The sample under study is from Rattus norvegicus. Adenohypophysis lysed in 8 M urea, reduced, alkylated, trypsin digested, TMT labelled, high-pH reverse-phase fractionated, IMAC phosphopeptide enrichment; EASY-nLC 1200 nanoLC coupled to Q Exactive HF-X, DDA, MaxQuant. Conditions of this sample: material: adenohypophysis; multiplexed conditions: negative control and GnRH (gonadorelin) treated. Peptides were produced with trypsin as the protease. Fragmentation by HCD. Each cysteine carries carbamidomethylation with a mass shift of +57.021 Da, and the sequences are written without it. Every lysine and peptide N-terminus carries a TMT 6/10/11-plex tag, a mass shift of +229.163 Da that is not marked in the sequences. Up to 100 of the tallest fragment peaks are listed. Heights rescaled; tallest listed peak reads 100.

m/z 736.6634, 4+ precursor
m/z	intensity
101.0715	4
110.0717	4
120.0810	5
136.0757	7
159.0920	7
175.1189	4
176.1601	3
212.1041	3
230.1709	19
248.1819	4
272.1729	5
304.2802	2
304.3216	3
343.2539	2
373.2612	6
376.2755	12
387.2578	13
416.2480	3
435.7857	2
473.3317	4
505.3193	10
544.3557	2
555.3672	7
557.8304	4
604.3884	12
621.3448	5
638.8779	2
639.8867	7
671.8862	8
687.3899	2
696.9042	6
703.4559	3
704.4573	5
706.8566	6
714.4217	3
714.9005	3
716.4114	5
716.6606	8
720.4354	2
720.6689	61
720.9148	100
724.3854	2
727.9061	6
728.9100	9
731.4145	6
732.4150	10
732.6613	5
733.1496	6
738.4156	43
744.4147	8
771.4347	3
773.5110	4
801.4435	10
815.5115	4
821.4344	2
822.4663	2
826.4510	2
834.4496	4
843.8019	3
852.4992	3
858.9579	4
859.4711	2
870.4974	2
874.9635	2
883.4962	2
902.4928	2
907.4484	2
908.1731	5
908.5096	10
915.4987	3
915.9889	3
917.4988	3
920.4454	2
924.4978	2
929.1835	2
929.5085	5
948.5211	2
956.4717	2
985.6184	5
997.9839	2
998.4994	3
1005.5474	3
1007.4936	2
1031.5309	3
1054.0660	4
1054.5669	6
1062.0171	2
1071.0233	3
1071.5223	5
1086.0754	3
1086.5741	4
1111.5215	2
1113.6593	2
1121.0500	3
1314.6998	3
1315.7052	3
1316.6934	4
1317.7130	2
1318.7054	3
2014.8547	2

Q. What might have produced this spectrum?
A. WKPPM[+15.9949]IDNPNYQGIWKPR, probability 99%

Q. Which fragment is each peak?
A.
Imm-Q	101.0715
Imm-Y	136.0757
Imm-W	159.0920
y1	175.1189
tag ion	230.1709
y2	272.1729
b2(2+)	387.2578
b1	416.2480
b3(2+)	435.7857
b5(2+)	557.8304
y8(2+)	638.8779
b7(2+)	671.8862
y9-17(2+)	687.3899
parent-64(4+)	720.6689
parent-64(4+)+i	720.9148
y16(3+)	724.3854
b8(2+)	728.9100
parent-17(4+)	732.4150
parent-17(4+)+i	732.6613
y10(2+)	744.4147
b2	773.5110
y11(2+)	801.4435
y4	815.5115
b10(2+)	834.4496
y12(2+)	858.9579
y13(2+)	915.4987
b11(2+)	915.9889
y6	985.6184
y16-64(2+)	1054.0660
y16-64(2+)+i	1054.5669
y16(2+)	1086.0754
y16(2+)+i	1086.5741
Probable co-eluting peptide: GETTLWNPGCDHAGIATQVVVEK, charge 4, m/z 735.89; its peaks: y1 376.2755, y2 505.3193, y3 604.3884, y4 703.4559, b5 731.4145, b6 917.4988